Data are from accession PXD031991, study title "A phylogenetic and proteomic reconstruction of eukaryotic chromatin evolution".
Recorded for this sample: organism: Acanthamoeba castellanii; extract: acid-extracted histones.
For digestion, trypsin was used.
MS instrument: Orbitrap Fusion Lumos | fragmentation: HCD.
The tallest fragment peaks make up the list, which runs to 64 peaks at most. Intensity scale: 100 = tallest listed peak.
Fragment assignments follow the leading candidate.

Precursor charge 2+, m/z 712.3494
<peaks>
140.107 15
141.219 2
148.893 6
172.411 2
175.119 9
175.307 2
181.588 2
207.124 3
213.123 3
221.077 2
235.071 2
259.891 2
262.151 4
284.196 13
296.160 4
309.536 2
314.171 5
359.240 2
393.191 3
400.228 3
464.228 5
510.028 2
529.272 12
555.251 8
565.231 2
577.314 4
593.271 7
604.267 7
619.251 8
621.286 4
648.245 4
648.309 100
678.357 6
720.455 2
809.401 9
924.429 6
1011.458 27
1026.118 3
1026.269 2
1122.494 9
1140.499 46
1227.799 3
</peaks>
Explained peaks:
m/z 175.119: y1
m/z 262.151: y2
m/z 393.191: y3
m/z 577.314: y4
m/z 678.357: y5
m/z 809.401: y6
m/z 924.429: y7
m/z 1011.458: y8
m/z 1140.499: y9
m/z 284.196: b2
m/z 1122.494: y9-H2O
Proposed sequence: VK[Propionyl]ESDMTK[Propionyl]MSR - 90%
Modifications: propionylation on K2 and propionylation on K8 | Theoretical neutral mass: 1422.6847 Da | Explained intensity: 38% | Bond coverage: 9 of 10 | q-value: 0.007 | Neutral mass: 1422.684 Da | Residues whose order the peaks leave open: V1-K2